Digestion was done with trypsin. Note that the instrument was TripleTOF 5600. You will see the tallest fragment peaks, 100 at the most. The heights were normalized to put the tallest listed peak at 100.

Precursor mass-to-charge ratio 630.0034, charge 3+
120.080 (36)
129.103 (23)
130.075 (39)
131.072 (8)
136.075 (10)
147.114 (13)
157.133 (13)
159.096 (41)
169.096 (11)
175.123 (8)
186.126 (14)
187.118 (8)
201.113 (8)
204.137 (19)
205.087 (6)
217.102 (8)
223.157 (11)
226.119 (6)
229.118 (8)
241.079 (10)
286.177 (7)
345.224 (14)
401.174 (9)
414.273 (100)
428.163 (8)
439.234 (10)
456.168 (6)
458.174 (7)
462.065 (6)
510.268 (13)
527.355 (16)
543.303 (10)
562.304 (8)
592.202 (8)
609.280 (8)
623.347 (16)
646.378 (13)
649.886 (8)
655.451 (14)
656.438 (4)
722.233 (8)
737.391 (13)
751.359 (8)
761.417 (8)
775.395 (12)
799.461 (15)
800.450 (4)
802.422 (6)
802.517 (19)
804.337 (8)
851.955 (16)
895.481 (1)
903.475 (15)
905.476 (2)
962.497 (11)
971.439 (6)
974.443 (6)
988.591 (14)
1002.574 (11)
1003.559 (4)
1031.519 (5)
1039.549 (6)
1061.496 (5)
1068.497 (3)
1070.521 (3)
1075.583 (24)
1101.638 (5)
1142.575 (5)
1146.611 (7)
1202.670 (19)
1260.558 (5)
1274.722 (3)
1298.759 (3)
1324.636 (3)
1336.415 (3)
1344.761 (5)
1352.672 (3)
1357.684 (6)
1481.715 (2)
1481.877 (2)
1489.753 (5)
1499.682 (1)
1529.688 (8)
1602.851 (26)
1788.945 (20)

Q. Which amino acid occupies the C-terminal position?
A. R (arginine).

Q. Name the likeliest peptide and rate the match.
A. VSVEEAATVVKDVTDGLR
Confidence: 99%

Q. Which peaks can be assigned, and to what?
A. 169.096 = b2-H2O | 286.177 = b3 | 345.224 = y3 | 737.391 = y14(2+) | 775.395 = y7 | 903.475 = y8 | 1002.574 = y9 | 1101.638 = y10 | 1202.670 = y11 | 1344.761 = y13 | 1602.851 = y15 | 1788.945 = y17

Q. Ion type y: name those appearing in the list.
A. y3, y7, y8, y9, y10, y11, y13, y14, y15 and y17.

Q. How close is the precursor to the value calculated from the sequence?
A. Theoretical m/z 630.0056; mass error -3.5 ppm.